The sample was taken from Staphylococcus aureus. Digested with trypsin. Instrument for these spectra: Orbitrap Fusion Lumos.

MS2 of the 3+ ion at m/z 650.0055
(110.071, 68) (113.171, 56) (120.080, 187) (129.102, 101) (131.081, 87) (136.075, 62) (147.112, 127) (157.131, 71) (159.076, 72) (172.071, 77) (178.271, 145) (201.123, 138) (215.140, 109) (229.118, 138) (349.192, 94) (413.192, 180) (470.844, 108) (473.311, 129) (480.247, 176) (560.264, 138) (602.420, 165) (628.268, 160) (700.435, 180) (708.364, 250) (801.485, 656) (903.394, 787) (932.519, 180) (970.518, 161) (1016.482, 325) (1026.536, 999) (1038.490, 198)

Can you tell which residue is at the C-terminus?
That is lysine (K).

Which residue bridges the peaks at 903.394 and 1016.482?
A gap of 113.088 fits leucine or isoleucine (L/I), residue mass 113.084.

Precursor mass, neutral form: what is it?
That works out to 1946.995 Da: (m/z − 1.00728) × 3.

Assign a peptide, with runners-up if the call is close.
FQHFIDDIMTNLNVIK (confidence 99%)

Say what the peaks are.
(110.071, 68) [imm H] (113.171, 56) [n/a] (120.080, 187) [imm F] (129.102, 101) [y1-H2O] (131.081, 87) [n/a] (136.075, 62) [n/a] (147.112, 127) [y1] (157.131, 71) [n/a] (159.076, 72) [n/a] (172.071, 77) [n/a] (178.271, 145) [n/a] (201.123, 138) [int. ID-CO] (215.140, 109) [n/a] (229.118, 138) [int. ID] (349.192, 94) [n/a] (413.192, 180) [b3] (470.844, 108) [n/a] (473.311, 129) [y4] (480.247, 176) [n/a] (560.264, 138) [b4] (602.420, 165) [n/a] (628.268, 160) [n/a] (700.435, 180) [y6] (708.364, 250) [n/a] (801.485, 656) [y7] (903.394, 787) [b7] (932.519, 180) [y8] (970.518, 161) [n/a] (1016.482, 325) [b8] (1026.536, 999) [n/a] (1038.490, 198) [n/a]

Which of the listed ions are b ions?
b3, b4, b7 and b8.

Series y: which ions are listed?
y1, y4, y6, y7 and y8.